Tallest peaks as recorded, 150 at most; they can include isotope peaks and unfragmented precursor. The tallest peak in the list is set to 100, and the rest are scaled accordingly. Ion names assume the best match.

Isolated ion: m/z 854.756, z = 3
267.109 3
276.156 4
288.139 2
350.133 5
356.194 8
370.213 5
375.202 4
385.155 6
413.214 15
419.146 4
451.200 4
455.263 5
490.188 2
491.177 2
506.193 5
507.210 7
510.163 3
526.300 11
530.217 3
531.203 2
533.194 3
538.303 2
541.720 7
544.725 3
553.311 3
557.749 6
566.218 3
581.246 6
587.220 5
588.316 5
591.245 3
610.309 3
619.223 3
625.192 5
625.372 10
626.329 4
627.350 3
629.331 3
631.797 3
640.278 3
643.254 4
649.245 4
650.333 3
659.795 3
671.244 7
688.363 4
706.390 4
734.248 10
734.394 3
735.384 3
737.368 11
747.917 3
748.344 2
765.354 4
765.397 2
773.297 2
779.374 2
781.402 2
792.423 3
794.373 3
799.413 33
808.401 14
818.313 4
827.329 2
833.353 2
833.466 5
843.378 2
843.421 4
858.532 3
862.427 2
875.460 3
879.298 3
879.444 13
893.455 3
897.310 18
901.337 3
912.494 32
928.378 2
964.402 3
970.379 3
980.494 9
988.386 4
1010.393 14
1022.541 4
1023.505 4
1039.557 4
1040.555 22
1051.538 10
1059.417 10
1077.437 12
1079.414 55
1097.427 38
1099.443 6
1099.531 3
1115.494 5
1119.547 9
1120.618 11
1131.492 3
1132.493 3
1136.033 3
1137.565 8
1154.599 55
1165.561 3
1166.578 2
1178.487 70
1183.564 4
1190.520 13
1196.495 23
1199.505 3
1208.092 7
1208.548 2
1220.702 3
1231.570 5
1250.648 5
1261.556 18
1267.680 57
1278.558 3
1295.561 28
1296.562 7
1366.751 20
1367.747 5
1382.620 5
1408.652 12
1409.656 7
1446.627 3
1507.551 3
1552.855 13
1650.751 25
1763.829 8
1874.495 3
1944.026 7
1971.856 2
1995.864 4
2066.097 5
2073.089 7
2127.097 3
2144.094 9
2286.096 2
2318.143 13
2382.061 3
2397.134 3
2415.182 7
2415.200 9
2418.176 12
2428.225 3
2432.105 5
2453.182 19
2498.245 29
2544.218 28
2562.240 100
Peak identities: 276.156 [y2+ +EK] | 413.214 [y3+ +H] | 526.300 [y4+ +L] | 625.372 [y5+ +V] | 799.413 [y6+ +C[+71.0371]] | 912.494 [y7+ +L] | 1040.555 [y8+ +Q] | 1154.599 [y9+ +N] | 1267.680 [y10+ +L] | 1366.751 [y11+ +V] | 1552.855 [y13+ +SV] | 833.466 [y14++ +L] | 1944.026 [y16+ +DY] | 2073.089 [y17+ +E] | 2144.094 [y18+ +A] | 2318.143 [y19+ +C[+71.0371]] | 2415.200 [y20+ +P] | 1208.092 [y20++] | 419.146 [b3+ +M[+15.9949]PC[+71.0371]] | 619.223 [b5+ +AE] | 734.248 [b6+ +D] | 897.310 [b7+ +Y] | 1010.393 [b8+ +L] | 1097.427 [b9+ +S] | 1196.495 [b10+ +V] | 1295.561 [b11+ +V] | 1408.652 [b12+ +L] | 1650.751 [b14+ +NQ] | 1763.829 [b15+ +L] | 781.402 [y6-H2O+] | 1022.541 [y8-H2O+] | 1137.565 [y9-NH3+] | 1250.648 [y10-NH3+] | 2127.097 [y18-NH3+] | 879.298 [b7-H2O+] | 1079.414 [b9-H2O+] | 1132.493 [b10-CH4SO+] | 1178.487 [b10-H2O+] | 1231.570 [b11-CH4SO+] | 2562.240 [precursor+] | 267.109 [internal HE] | 288.139 [internal LC[+71.0371]] | 356.194 [internal LNQ] | 455.263 [internal VLNQ] | 1296.562 [b11+ 13C] | 1367.747 [y11+ 13C] | 1409.656 [b12+ 13C]
Candidate: M[+15.9949]PC[+71.0371]AEDYLSVVLNQLC[+71.0371]VLHEK
Estimated confidence: very high, 99%
Other possibilities: none found
Calculated monoisotopic mass: 2561.2328 Da
Explained intensity: 60%
Backbone bonds with an ion: 19 of 20
From protein: Albumin (ALB, P02768)
Residues: 470-490
Protein's organism: Homo sapiens

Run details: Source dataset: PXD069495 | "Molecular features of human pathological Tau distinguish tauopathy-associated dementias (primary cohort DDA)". The sample comes from Homo sapiens. Recorded for this sample: material: cerebral cortex; clinical group: chronic traumatic encephalopathy; extract: sarkosyl-insoluble fraction. Proteins were proteolysed with trypsin. Instrument of acquisition: timsTOF Pro.